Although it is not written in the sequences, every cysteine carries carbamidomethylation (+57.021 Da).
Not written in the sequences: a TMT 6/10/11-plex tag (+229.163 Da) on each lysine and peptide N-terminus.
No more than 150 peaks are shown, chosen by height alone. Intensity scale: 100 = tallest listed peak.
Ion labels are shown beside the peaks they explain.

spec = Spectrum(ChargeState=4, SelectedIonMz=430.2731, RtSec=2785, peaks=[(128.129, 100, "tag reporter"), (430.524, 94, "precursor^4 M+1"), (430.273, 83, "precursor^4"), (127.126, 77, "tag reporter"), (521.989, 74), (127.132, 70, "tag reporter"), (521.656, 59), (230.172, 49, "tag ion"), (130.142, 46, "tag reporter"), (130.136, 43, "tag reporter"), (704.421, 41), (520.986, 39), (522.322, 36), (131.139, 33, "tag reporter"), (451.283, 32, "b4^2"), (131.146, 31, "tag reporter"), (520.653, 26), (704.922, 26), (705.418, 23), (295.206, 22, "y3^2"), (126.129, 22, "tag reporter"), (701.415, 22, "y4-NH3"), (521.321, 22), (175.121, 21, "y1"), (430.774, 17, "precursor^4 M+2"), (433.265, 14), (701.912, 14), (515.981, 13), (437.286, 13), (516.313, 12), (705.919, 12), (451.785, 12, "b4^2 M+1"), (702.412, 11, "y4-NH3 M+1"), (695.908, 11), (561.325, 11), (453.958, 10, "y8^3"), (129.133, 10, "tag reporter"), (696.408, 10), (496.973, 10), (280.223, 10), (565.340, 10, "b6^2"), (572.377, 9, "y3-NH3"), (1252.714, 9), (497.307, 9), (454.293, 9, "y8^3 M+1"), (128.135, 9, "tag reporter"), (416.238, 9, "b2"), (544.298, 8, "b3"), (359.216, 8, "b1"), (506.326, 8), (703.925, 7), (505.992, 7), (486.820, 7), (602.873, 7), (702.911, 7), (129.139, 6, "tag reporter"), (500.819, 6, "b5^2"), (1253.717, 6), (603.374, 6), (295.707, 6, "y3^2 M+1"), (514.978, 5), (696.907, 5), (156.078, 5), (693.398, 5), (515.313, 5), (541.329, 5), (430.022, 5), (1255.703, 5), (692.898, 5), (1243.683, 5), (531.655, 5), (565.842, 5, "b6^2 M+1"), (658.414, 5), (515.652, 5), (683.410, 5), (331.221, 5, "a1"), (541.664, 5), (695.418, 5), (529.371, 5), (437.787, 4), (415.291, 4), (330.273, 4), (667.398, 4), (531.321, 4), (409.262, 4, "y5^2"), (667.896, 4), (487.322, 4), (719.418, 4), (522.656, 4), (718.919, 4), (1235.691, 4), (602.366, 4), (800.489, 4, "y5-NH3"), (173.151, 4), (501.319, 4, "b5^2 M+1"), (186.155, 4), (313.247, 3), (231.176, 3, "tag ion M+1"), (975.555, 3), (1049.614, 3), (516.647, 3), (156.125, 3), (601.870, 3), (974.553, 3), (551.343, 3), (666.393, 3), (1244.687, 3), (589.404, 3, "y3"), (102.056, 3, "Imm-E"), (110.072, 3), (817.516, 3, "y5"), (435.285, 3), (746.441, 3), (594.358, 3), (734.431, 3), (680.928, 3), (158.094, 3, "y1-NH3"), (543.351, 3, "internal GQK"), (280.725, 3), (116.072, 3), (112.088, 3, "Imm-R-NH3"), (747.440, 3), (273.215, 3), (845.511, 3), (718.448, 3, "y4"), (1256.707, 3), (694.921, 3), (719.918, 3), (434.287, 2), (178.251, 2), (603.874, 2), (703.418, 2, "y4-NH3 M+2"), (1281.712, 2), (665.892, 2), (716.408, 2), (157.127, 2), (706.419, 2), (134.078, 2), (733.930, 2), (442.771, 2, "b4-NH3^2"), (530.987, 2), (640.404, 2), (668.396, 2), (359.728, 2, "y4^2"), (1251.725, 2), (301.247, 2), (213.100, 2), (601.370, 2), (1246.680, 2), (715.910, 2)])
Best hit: EGQKVEGKR (confidence 0.99)
PTMs: only the fixed ones | Monoisotopic mass: 1717.0455 Da | Mass error: +10.3 ppm | Cleavages seen: 7 of 8 | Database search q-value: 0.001 | Source protein: Glycine betaine methyltransferase (mtgB, Q24SP7) | Location: 46-54 | Species: Desulfitobacterium hafniense | Order taken from the database: G7-K8

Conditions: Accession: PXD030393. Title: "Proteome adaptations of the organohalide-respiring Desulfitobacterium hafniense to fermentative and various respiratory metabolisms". The sample was prepared from Desulfitobacterium hafniense DCB-2. Conditions of this sample: strain: DCB-2; material: cells; extract: OFF-Gel peptide fraction; fraction: 11. enzyme=trypsin. Instrument: Orbitrap Fusion Lumos (fragmentation by HCD).